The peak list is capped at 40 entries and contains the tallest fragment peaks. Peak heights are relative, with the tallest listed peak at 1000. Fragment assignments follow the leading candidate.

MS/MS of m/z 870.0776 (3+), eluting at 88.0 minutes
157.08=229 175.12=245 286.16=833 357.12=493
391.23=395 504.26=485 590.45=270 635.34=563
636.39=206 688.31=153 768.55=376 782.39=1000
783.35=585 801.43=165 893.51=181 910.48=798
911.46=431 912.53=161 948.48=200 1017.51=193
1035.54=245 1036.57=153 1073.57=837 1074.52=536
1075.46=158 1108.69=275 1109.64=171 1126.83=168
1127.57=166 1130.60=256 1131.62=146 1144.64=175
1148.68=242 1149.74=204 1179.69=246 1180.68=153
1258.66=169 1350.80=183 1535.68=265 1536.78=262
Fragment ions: 175.12 y1, 391.23 y3, 504.26 y4, 635.34 y5, 782.39 y6, 910.48 y7, 1073.57 y8, 1144.64 y9, 1258.66 y10, 1126.83 y19²⁺, 157.08 b1, 286.16 b2, 357.12 b3, 688.31 b6, 801.43 b7, 948.48 b8, 1035.54 b9, 1148.68 b10, 1350.80 b12, 1535.68 b14, 768.55 b14²⁺, 893.51 y7-NH3, 1127.57 y9-NH3, 1017.51 b9-H2O, 1130.60 b10-H2O, 636.39 y5 M+1, 783.35 y6 M+1, 911.46 y7 M+1, 1036.57 b9 M+1, 1074.52 y8 M+1, 1131.62 b10-H2O M+1, 1149.74 b10 M+1, 1536.78 b14 M+1
Top candidate: (fo)-QEAPPHIFSISDNAYQFMLTDR
Posterior probability: 90%
Mods: formylation on the N-terminus
Precursor error: +1.8 ppm
Intensity explained: 89%
Bond coverage: 17 of 21
Precursor neutral mass: 2607.211 Da

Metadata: The analysed material came from Homo sapiens. Experimental condition: material: skeletal muscle biopsy; clinical group: healthy (no neuromuscular disorder); extract: whole tissue protein lysate, tryptic digest. Peptides were generated by digestion with trypsin. Instrument and fragmentation method: Orbitrap Fusion Lumos, HCD. Fragment tolerance: 0.5 m/z.